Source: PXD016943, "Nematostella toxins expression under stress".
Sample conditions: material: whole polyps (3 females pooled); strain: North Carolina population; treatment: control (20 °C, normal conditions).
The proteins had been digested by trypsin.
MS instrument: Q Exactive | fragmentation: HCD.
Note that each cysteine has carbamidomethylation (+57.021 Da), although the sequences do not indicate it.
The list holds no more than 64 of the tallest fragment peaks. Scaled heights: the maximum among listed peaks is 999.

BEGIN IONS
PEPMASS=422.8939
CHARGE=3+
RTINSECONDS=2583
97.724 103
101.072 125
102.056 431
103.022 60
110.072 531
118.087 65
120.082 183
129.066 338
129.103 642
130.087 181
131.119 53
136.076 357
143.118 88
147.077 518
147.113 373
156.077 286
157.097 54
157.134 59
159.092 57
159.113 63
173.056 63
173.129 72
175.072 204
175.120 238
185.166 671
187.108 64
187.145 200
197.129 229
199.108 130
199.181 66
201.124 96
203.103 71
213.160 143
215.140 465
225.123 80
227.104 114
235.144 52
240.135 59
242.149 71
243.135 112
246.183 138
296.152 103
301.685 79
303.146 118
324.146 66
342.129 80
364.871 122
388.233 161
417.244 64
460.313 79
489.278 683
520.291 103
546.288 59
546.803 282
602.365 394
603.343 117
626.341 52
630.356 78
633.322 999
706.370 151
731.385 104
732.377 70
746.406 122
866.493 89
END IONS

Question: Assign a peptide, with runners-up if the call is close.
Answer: SSPEDKYTLVK
Match probability: 0.99

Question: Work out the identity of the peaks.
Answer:
- 129.103: y1-H2O+
- 147.077: a2+
- 102.056: Imm-E
- 147.113: y1+
- 136.076: Imm-Y
- 546.803: y9++
- 175.072: b2+
- 130.087: y1-NH3+
- 246.183: y2+
- 364.871: y9+++
- 866.493: y7+
- 342.129: int PED
- 460.313: y4+